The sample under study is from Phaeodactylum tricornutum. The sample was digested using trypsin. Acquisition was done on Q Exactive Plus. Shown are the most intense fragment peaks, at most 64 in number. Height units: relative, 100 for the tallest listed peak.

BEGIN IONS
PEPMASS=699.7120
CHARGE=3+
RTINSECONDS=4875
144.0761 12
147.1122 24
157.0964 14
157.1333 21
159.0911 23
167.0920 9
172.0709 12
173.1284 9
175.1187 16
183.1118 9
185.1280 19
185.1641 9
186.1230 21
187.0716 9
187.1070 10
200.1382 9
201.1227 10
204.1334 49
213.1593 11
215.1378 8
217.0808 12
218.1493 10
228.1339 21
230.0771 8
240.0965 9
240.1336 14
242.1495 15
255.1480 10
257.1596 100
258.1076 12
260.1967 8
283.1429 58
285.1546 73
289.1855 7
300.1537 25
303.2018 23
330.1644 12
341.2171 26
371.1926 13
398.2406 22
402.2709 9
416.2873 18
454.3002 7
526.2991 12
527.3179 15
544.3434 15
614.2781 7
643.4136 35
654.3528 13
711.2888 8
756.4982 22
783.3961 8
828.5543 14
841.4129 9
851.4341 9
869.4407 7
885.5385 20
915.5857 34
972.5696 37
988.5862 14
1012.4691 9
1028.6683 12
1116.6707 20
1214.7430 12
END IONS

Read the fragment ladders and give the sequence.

Taking the precursor at m/z 699.7120 with its charge of 3+, we get a neutral mass of 2096.114 Da.

Starting from water plus a proton (19.018), the y series reads from the C-terminus:
y1 147.1122: +128.0944 = K
y2 204.1334: +57.0212 = G
y3 303.2018: +99.0684 = V
y4 416.2873: +113.0855 = L/I
y5 544.3434: +128.0561 = Q
y6 643.4136: +99.0702 = V
y7 756.4982: +113.0846 = L/I
y8 885.5385: +129.0403 = E
y9 972.5696: +87.0311 = S
Step from the last y ion to MH+: 1124.55 = a stretch of undetermined residues

b ladder (N-terminus first), start = proton (1.007):
b1 172.0709: +171.0636 = N with the terminal +57.02
b2 285.1546: +113.0837 = L/I
b3 398.2406: +113.0860 = L/I
b4 526.2991: +128.0585 = Q
b5 654.3528: +128.0537 = Q
b6 783.3961: +129.0433 = E
b8 1012.4691: +229.0730 = a gap, perhaps D + N

From b 1012.4691, y 972.5696 and the neutral mass: 113.09 = L/I

These steps get as far as [+57.0215]-NLLQQE(229.0730 Da)LSELVQLVGK, leaving the gaps open. Leu and Ile weigh the same, so both are written L.

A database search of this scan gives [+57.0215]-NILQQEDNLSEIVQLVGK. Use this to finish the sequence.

229.0730 = DN (calculated 229.070)
Its calculated mass is 2096.111 Da, and the precursor gives 2096.114.

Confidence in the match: strong, 90%
Annotated peaks: y1 (147.1122), y2 (204.1334), y3 (303.2018), y4 (416.2873), y5 (544.3434), y6 (643.4136), y7 (756.4982), y8 (885.5385), y9 (972.5696), b1 (172.0709), b2 (285.1546), b3 (398.2406), b4 (526.2991), b5 (654.3528), b6 (783.3961), b8 (1012.4691), y2-H2O (186.1230), y2-NH3 (187.1070), y5-NH3 (527.3179), a1 (144.0761), a2 (257.1596), int VG (157.0964), int LS-CO (173.1284), int LS-H2O (183.1118), int IV-CO (185.1641), int NL-CO (200.1382), int LS (201.1227), int IV (213.1593), int SE (217.0808), int NL (228.1339), int DN (230.0771), int QE-H2O (240.0965), int LQ (242.1495), int QE (258.1076), int LSE (330.1644), int IVQ (341.2171), int IVQL (454.3002)